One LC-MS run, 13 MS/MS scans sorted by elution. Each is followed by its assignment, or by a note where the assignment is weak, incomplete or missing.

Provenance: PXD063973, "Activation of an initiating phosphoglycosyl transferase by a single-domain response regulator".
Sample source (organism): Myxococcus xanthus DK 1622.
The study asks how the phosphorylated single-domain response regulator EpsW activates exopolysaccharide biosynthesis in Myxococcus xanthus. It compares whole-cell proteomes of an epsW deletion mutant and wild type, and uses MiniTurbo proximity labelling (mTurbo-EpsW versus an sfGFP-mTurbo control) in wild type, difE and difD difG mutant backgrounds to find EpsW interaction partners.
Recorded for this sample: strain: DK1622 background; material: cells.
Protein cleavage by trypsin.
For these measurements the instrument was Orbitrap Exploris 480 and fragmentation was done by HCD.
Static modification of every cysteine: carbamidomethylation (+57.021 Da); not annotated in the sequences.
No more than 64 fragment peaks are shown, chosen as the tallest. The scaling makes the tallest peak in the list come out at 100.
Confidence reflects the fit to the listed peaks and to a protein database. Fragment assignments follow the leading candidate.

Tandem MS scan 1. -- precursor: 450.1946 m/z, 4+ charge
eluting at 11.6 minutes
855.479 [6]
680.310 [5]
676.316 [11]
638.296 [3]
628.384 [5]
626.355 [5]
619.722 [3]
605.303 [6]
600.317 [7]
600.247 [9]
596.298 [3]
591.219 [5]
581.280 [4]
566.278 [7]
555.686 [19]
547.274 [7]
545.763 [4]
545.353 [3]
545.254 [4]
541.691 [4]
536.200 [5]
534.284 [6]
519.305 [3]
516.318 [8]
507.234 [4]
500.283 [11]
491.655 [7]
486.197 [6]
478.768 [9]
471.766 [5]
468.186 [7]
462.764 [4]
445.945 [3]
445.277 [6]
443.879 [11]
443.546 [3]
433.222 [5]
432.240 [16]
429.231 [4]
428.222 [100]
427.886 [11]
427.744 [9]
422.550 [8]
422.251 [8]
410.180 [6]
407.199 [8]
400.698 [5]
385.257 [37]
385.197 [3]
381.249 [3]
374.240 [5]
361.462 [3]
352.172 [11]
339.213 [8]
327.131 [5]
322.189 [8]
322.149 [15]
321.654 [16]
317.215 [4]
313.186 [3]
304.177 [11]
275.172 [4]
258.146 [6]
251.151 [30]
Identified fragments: y2 at 275.172; y3 at 374.240; y4 at 445.277; y5 at 516.318; y11++ at 600.247; b5 at 486.197; b9++ at 491.655; b10++ at 555.686; y2-NH3 at 258.146; b5-H2O at 468.186
Sequences that fit:
1. SHSSSLDDDQATAAVQK + a calcium ion in place of two protons (+37.947 Da) (site open) | 40%
2. something else | 60%
Observed mass: 1796.749 Da

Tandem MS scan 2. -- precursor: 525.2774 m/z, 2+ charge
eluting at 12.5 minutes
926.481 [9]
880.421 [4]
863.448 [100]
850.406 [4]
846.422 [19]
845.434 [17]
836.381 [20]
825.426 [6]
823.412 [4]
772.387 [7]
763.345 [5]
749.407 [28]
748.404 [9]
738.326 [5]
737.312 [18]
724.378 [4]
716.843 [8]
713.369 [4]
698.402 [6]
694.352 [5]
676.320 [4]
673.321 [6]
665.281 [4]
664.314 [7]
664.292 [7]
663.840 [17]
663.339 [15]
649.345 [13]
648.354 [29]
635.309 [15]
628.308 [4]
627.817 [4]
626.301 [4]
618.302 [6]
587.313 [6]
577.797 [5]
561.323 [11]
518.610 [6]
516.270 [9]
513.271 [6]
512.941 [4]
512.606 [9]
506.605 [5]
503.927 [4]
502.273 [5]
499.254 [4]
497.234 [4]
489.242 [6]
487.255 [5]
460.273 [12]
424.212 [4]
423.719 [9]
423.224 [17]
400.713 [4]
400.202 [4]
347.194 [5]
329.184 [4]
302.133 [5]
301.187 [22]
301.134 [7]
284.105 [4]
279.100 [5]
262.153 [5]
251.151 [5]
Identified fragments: y3 at 347.194; y4 at 460.273; y5 at 561.323; y6 at 648.354; y7 at 749.407; y8 at 863.448; y3-H2O at 329.184; y8-H2O at 845.434; y8-NH3 at 846.422; y8-H2O++ at 423.224; y8-NH3++ at 423.719; precursor-H2O++ at 516.270
Sequences that fit:
1. SVNTSTLEAK | 99%
Modifications: none; Observed mass: 1048.540 Da

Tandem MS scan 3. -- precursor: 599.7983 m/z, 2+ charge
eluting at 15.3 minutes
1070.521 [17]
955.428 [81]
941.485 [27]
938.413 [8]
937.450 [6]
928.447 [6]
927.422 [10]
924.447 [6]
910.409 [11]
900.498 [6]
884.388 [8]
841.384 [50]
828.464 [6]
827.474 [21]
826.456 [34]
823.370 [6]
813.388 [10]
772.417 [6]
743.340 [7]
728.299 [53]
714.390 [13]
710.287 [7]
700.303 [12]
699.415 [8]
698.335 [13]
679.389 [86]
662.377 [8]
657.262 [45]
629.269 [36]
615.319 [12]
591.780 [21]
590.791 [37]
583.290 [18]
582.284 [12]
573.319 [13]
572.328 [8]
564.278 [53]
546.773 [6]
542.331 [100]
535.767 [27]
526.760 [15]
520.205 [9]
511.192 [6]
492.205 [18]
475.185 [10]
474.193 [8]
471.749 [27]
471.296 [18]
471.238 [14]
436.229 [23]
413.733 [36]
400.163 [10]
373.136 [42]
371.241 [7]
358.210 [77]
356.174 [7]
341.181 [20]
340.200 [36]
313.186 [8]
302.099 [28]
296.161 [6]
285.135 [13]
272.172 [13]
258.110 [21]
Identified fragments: y3 at 358.210; y4 at 471.296; y5 at 542.331; y6 at 679.389; y6++ at 340.200; y7 at 826.456; y7++ at 413.733; y8 at 941.485; y9 at 1070.521; y9++ at 535.767; y10++ at 564.278; b3 at 258.110; b4 at 373.136; b5 at 520.205; b6 at 657.262; b7 at 728.299; b8 at 841.384; b9 at 955.428; y3-NH3 at 341.181; y8-NH3 at 924.447; y9-H2O++ at 526.760; b7-H2O at 710.287; b8-H2O at 823.370; a6 at 629.269; a7 at 700.303; a8 at 813.388; precursor-H2O++ at 590.791; int. FH at 285.135; int. GED at 302.099; int. FHA at 356.174; int. DFH at 400.163; int. HAIN at 436.229
Sequences that fit:
1. AGEDFHAINPK | 99%
Modifications: none; Observed mass: 1197.582 Da

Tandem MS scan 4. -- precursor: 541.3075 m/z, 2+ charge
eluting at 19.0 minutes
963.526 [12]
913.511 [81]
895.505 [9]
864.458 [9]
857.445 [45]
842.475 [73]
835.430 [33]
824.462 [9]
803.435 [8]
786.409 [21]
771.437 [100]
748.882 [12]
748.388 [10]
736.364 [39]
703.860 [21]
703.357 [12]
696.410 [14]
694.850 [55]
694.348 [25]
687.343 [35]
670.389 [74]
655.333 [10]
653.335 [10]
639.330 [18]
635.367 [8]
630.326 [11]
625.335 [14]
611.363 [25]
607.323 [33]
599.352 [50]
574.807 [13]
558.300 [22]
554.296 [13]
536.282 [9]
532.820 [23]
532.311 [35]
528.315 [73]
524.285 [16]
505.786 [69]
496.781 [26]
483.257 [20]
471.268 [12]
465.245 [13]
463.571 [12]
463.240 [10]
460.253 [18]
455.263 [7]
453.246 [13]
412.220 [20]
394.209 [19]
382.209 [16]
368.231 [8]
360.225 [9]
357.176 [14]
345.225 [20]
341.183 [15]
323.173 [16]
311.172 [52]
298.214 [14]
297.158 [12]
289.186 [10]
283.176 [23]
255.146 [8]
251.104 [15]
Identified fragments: y3 at 289.186; y4 at 360.225; y6 at 528.315; y7 at 599.352; y8 at 670.389; y9 at 771.437; y10 at 842.475; y11 at 913.511; y12++ at 505.786; b4 at 311.172; b5 at 412.220; b6 at 483.257; b7 at 554.296; b11 at 864.458; y10-H2O at 824.462; y11-H2O at 895.505; y12-H2O++ at 496.781; b5-H2O at 394.209; b6-H2O at 465.245; b7-H2O at 536.282; a4 at 283.176; a6 at 455.263; int. PAAT at 341.183; int. PAAAA at 382.209
Sequences that fit:
1. APAATAAPAAAAK | 90%
Modifications: none; Observed mass: 1080.600 Da

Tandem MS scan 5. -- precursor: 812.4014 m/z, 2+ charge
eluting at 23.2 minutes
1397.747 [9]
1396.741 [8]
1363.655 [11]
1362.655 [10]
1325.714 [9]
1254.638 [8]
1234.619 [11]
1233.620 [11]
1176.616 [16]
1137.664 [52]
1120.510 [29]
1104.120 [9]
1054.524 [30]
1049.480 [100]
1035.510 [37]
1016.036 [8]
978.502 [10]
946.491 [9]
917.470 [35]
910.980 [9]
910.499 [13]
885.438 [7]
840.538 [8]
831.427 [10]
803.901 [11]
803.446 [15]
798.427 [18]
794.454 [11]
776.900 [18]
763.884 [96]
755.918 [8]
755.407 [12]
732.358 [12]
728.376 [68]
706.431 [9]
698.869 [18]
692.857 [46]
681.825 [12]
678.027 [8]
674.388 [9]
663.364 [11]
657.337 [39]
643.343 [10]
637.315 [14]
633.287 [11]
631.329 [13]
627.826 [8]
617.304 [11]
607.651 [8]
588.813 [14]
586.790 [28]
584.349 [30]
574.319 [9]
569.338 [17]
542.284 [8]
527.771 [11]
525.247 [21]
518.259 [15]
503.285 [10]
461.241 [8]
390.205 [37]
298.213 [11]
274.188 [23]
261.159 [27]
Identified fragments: y8 at 1049.480; y8++ at 525.247; y9 at 1120.510; y10 at 1233.620; y10++ at 617.304; y11 at 1362.655; y11++ at 681.825; b2 at 261.159; b3 at 390.205; b4 at 503.285; b5 at 574.319; y10 M+1 at 1234.619; y11 M+1 at 1363.655
Sequences that fit:
1. FLELAPNHAYYER with an M+1 precursor | 40%
2. something else | 60%
Observed mass: 1622.788 Da (M+1 peak)

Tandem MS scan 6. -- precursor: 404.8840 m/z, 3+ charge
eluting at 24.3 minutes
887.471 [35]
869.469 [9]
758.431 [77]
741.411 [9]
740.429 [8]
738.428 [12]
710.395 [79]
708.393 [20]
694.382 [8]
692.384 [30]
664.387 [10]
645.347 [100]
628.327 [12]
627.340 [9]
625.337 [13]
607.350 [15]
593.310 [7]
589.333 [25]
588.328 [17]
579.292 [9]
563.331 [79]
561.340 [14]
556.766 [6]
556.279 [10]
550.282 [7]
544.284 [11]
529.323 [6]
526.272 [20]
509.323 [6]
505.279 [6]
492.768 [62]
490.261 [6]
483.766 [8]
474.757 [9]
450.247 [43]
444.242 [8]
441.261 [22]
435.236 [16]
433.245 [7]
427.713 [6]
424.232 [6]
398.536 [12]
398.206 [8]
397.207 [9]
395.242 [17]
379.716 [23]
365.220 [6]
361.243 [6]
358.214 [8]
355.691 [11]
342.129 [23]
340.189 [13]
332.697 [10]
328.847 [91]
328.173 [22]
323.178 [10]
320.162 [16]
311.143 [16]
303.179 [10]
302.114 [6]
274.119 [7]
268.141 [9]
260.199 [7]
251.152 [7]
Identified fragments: y2 at 328.173; y3 at 441.261; y4 at 588.328; y5 at 645.347; y5++ at 323.178; y6 at 758.431; y6++ at 379.716; y7 at 887.471; y7++ at 444.242; y8++ at 492.768; y8+++ at 328.847; y9++ at 550.282; y2-NH3 at 311.143; y3-NH3 at 424.232; y5-NH3 at 628.327; y6-NH3 at 741.411; y7-H2O at 869.469; y7-H2O++ at 435.236; y8-H2O++ at 483.766; int. PEI at 340.189; int. DPE at 342.129; int. PEIG at 397.207
Sequences that fit:
1. IDPEIGFLH(ox)R | 75%
2. something else | 25%
Observed mass: 1211.630 Da

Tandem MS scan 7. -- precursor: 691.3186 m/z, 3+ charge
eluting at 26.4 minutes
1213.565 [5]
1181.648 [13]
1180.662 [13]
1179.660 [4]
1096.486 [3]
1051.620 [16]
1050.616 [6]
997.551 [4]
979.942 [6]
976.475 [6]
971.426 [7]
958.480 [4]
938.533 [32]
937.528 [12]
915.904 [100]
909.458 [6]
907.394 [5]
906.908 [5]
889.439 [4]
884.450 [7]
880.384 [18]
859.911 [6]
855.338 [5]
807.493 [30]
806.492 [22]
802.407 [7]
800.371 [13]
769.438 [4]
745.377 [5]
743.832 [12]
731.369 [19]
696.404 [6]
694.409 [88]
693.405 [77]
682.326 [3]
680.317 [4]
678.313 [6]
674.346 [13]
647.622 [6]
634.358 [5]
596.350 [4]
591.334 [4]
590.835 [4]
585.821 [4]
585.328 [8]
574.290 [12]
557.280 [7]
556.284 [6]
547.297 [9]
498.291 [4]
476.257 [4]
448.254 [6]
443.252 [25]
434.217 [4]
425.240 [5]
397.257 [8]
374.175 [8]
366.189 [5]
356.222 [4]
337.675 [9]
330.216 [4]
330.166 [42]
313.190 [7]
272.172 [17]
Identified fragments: y4 at 448.254; y6 at 674.346; y6++ at 337.675; y7 at 731.369; y7++ at 366.189; y8 at 802.407; y9 at 889.439; y10 at 976.475; y13++ at 678.313; y14++ at 743.832; y15++ at 800.371; y16++ at 880.384; y17++ at 915.904; y18++ at 979.942; b3 at 313.190; b9 at 1096.486; y17-H2O++ at 906.908; y17-NH3++ at 907.394; y18-NH3++ at 971.426
Sequences that fit:
1. LQACLMEIDSSAGPESVSR, carrying a sodium ion in place of a proton (+21.982 Da) at an undetermined site | 90%
Observed mass: 2070.934 Da

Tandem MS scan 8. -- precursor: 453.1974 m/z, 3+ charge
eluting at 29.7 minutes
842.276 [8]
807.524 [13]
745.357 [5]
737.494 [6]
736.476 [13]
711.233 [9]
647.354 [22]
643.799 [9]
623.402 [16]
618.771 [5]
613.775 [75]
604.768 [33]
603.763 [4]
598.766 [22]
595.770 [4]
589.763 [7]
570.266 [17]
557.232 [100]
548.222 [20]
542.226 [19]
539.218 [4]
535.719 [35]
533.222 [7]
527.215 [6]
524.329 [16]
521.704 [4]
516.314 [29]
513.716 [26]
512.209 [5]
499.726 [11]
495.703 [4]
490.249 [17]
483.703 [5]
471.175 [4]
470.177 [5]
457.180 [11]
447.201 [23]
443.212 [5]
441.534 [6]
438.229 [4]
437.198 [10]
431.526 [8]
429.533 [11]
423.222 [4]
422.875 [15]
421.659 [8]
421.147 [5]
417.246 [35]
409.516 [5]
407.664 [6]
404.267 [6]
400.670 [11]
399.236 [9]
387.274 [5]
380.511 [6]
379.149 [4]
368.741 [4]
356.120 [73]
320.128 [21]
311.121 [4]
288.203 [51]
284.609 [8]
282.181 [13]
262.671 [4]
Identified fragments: y2 at 288.203; y3 at 417.246; y4 at 516.314; y5 at 647.354; y6++ at 400.670; y8++ at 513.716; y9++ at 557.232; y10++ at 613.775; y10+++ at 409.516; b6 at 711.233; b7 at 842.276; y3-H2O at 399.236; y9-H2O++ at 548.222; y10-H2O++ at 604.768
Sequences that fit:
1. MLSPEDMVELR plus a calcium ion in place of two protons (+37.947 Da), site not determined | 90%
Observed mass: 1356.570 Da

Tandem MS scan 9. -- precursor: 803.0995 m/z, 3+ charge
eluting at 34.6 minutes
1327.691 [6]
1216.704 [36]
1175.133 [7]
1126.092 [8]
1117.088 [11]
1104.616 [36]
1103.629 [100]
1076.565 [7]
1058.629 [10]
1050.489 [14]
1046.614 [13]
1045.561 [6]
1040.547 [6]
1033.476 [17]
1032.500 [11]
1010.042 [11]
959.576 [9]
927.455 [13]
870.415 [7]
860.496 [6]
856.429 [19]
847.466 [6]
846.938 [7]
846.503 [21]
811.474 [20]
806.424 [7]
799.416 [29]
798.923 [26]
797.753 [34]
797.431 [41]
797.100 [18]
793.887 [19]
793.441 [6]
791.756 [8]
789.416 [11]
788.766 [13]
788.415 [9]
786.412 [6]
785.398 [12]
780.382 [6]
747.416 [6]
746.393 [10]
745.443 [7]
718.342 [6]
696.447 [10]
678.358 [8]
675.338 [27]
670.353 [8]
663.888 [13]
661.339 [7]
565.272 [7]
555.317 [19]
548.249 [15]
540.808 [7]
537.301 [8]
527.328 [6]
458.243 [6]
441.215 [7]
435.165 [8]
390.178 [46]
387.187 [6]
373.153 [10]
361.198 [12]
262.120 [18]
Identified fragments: y10 at 1058.629; y13++ at 670.353; y16++ at 798.923; y17++ at 856.429; y21++ at 1076.565; y22++ at 1126.092; b6 at 696.447; b7 at 811.474; b13++ at 675.338; b16++ at 846.938; b22++ at 1117.088; y13-H2O++ at 661.339; precursor-H2O+++ at 797.100; precursor-NH3+++ at 797.431
Sequences that fit:
1. RVLIVDDVASSGDTLELATALAR with a sodium ion in place of a proton (+21.982 Da) (unlocalised) | 30%
2. something else | 70%
Observed mass: 2406.277 Da

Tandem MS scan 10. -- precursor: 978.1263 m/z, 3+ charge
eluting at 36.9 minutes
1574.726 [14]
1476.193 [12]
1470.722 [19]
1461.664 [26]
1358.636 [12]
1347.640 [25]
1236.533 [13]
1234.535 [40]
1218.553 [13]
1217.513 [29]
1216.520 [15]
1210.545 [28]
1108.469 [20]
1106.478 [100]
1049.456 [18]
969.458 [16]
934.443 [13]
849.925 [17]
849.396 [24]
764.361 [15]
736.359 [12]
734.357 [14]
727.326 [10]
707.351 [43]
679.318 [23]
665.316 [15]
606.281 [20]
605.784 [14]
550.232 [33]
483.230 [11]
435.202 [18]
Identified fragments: y3 at 435.202; y4 at 550.232; y6 at 734.357; y9 at 1049.456; y10 at 1106.478; y11 at 1234.535; y12 at 1347.640; y13 at 1461.664; y14 at 1574.726; b7 at 707.351; b8 at 764.361; b12 at 1210.545; b12++ at 605.784; b13++ at 679.318; b14 at 1470.722; y11-H2O at 1216.520; y11-NH3 at 1217.513; y12-H2O++ at 665.316; y17-H2O++ at 969.458; b12++ M+1 at 606.281
Sequences that fit:
1. DHQGAVVGPDYAFLNLQGAEDAIDMER with an M+1 precursor | 90%
Modifications: none; Observed mass: 2931.357 Da (M+1 peak)

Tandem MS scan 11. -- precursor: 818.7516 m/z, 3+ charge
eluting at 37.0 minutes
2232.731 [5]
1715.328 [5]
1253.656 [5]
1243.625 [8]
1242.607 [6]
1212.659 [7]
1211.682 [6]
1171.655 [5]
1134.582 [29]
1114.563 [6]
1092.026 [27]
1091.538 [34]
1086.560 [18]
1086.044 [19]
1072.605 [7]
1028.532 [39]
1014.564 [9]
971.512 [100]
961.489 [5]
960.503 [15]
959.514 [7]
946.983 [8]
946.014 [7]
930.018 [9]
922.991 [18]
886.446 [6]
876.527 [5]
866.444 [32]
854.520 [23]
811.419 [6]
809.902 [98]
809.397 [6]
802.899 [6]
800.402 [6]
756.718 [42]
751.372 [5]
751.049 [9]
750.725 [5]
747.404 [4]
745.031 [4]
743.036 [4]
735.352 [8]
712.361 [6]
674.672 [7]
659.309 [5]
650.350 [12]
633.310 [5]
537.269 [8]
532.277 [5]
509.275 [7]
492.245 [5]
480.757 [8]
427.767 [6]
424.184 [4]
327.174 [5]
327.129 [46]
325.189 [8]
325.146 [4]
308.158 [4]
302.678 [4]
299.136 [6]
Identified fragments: y8 at 960.503; y8++ at 480.757; y14++ at 809.902; y15++ at 866.444; y16++ at 922.991; y17++ at 971.512; y18++ at 1028.532; y19++ at 1086.044; y20++ at 1134.582; y20+++ at 756.718; y7-NH3 at 886.446; int. NPI at 325.189; int. PDN at 327.129; int. PDNP at 424.184; int. PDNPI at 537.269; int. PDNPII at 650.350
Sequences that fit:
1. SVPDNPIIPFIEGDGTGRDIWR | 90%
Modifications: none; Observed mass: 2453.233 Da

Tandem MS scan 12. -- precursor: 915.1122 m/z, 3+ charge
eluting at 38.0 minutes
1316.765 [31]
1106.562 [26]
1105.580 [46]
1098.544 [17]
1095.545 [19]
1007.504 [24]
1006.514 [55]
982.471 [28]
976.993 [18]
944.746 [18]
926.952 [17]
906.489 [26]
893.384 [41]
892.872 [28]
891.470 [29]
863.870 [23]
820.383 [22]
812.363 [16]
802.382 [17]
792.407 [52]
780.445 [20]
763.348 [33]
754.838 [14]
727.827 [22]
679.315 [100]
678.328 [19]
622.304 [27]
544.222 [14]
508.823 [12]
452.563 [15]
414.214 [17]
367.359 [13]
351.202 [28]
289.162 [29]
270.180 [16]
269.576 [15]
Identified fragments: y2 at 289.162; y5 at 622.304; y6 at 679.315; y7 at 792.407; y8 at 891.470; y9 at 1006.514; y10 at 1105.580; b3 at 414.214; b7 at 812.363; b9 at 982.471; b10 at 1095.545; b13++ at 727.827; b14++ at 763.348; b17++ at 926.952; b14-NH3++ at 754.838
Sequences that fit:
1. ERQPGEDVALEDDALVDVLGFAN(deam)NR | 80%
2. ERQPGEDVALEDDALVDVLGFANN(deam)R | 15%
These differ only in where the modification sits.
Observed mass: 2742.315 Da

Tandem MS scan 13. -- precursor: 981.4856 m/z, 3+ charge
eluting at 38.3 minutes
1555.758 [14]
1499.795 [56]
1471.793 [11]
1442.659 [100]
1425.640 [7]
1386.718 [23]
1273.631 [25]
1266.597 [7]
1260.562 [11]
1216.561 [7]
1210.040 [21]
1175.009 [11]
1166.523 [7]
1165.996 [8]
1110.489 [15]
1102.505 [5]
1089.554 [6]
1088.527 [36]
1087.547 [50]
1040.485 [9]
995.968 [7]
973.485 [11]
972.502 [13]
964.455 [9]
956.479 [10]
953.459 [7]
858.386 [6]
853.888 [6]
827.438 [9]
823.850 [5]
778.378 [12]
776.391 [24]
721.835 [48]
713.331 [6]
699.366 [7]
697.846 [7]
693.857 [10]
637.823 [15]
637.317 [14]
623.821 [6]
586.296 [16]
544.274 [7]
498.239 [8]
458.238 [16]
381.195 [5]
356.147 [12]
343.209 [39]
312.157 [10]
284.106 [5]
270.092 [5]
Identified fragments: y3 at 343.209; y4 at 458.238; y5 at 586.296; y7 at 827.438; y8 at 956.479; y10 at 1216.561; y12 at 1442.659; y12++ at 721.835; y13 at 1555.758; y13++ at 778.378; b6 at 776.391; b8 at 972.502; b9 at 1087.547; b9++ at 544.274; b10 at 1273.631; b10++ at 637.317; b11 at 1386.718; b11++ at 693.857; b12 at 1499.795; y12-NH3 at 1425.640; y12-NH3++ at 713.331; a12 at 1471.793; int. PVD at 312.157; int. PEE at 356.147; int. PVDW at 498.239; b10++ M+1 at 637.823
Sequences that fit:
1. RVYEVEPVDWLLPEEMEQLQDPAR with an M+1 precursor | 99%
Modifications: none; Observed mass: 2941.435 Da (M+1 peak)